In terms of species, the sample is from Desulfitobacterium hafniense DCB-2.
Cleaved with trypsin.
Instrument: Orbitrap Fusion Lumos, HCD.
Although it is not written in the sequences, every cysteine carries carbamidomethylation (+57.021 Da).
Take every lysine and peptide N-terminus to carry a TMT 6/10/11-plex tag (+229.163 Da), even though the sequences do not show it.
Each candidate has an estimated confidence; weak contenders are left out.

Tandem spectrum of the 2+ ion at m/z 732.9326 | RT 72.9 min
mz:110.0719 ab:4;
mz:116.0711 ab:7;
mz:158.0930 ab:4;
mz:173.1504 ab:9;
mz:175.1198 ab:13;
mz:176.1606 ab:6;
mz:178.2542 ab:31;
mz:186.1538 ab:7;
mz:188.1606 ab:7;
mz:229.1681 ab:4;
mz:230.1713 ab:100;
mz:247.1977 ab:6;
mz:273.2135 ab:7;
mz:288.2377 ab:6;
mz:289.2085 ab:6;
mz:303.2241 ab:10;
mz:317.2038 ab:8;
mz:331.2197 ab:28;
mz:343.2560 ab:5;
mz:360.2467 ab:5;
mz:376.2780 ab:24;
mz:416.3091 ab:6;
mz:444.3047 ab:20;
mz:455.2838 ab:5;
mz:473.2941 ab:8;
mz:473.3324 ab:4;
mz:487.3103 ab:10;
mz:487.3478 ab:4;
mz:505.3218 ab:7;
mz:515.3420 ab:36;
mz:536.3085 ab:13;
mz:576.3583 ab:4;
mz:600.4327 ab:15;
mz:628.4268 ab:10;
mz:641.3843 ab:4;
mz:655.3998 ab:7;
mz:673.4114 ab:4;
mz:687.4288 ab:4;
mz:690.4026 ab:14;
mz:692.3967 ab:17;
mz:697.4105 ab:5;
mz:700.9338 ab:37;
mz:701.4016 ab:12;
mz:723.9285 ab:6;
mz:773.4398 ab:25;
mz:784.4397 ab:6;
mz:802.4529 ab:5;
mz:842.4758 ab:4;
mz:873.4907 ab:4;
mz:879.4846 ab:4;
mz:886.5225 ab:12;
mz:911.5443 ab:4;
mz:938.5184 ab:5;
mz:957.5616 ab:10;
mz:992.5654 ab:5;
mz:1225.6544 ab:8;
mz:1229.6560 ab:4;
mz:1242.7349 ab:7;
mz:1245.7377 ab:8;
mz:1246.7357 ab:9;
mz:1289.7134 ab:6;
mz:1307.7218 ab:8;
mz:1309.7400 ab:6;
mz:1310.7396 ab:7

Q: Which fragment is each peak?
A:
* 376.2780 = y1
* 505.3218 = y2
* 576.3583 = y3
* 690.4026 = y5
* 331.2197 = b1
* 444.3047 = b2
* 515.3420 = b3
* 628.4268 = b4
* 487.3103 = y2-H2O
* 773.4398 = y6-CH4SO
* 886.5225 = y7-CH4SO
* 957.5616 = y8-CH4SO
* 303.2241 = a1
* 416.3091 = a2
* 487.3478 = a3
* 600.4327 = a4
* 700.9338 = precursor-CH4SO^2+
* 723.9285 = precursor-H2O^2+
* 230.1713 = whole tag

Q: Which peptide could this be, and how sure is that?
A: TLAIM[Oxidation]GGAEK [99%]

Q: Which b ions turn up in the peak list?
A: b1, b2, b3 and b4.

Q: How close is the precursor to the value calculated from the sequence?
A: theoretical_mz=732.9284; error=+5.7 ppm.

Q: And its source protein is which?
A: Beta-lactamase domain protein (Dhaf_1748, B8FPY0), residues 345 to 354.

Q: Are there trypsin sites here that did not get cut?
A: There are none.